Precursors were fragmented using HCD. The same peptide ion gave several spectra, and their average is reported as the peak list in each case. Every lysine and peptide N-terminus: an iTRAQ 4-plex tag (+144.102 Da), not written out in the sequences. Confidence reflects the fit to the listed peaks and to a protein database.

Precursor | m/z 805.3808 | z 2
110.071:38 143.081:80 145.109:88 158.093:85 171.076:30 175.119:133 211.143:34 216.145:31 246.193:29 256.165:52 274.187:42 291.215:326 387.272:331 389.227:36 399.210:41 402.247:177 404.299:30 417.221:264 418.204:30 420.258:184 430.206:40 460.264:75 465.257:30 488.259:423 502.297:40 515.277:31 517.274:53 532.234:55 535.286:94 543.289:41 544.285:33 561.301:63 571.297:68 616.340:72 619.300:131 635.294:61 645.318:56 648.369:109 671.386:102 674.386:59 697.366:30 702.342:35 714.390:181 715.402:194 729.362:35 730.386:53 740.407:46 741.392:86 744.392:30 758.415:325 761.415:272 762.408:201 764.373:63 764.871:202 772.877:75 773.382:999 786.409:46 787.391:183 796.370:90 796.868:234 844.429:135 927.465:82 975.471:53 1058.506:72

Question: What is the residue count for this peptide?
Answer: It has 13 residues.

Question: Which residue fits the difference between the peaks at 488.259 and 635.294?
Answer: The spacing comes out at 147.035. That corresponds to methionine (M) with oxidation, residue mass 147.035.

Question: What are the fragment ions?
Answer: y1 at 175.12, y2 at 274.19, y3 at 387.27, y4 at 502.30, y5 at 616.34, y6 at 730.39, y7 at 844.43, y8 at 975.47, b1 at 216.15, b3 at 417.22, b4 at 488.26, b5 at 635.29, y1-NH3 at 158.09, y9-CH4SO at 1058.51, b3-H2O at 399.21, b5-CH4SO at 571.30, b6-CH4SO at 702.34, a3 at 389.23, a4 at 460.26, precursor-CH4SO++ at 773.38, precursor-H2O++ at 796.37, precursor-NH3++ at 796.87, intact tag at 145.11

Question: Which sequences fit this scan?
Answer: ASNAM[+15.9949]MNNNDLVR
Probability: 85%
Other candidates: ASNAMM[+15.9949]NNNDLVR (10%)

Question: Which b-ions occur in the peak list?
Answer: b1, b3, b4 and b5.

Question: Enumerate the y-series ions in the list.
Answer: y1, y2, y3, y4, y5, y6, y7 and y8.

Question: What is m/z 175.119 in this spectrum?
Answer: That's y1 at m/z 175.119, in other words the last residue (R), charge 1+.